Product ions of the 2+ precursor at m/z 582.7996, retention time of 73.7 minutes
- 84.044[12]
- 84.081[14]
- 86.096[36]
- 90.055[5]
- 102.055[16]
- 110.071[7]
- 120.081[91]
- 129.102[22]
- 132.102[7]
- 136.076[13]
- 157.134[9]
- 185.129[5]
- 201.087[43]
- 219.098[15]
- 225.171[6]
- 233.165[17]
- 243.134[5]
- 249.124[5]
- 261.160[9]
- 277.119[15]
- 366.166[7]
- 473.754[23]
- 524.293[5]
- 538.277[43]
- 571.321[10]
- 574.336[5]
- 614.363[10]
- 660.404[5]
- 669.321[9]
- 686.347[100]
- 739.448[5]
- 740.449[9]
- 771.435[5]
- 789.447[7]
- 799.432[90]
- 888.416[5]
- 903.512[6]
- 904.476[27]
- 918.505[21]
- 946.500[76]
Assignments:
90.055	y1
219.098	y2
366.166	y3
571.321	b5
686.347	b6
799.432	b7
946.500	b8
473.754	b8²⁺
538.277	b9²⁺
201.087	y2-H2O
669.321	b6-NH3
771.435	a7
918.505	a8
233.165	int LF-CO
249.124	int FE-CO
261.160	int LF
277.119	int FE
84.044	imm. E-H2O
86.096	imm. L/I
102.055	imm. E
120.081	imm. F
Possible sequences:
* RLTAEDLFEA	confident
Chemical formula: C51H81N13O18
Backbone bonds with an ion: 5 of 9
Protein match: Plectin (PLEC, Q15149)
Position in protein: 3783-3792

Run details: Sample: Homo sapiens. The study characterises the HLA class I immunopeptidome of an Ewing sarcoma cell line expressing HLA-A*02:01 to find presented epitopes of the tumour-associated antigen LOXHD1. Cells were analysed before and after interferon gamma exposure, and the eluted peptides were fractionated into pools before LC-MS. Conditions of this sample: run type: fraction series; strain: SK-N-MC expressing HLA-A*02:01; material: cells; health: Ewing sarcoma; treatment: interferon gamma; dose: 100 IU/mL; time: 24 h; extract: HLA class I peptides (bb7.2 immunoprecipitation); fraction: 5. Protease treatment was omitted before the peptides were measured. For these measurements the instrument was Orbitrap Fusion and fragmentation was done by HCD.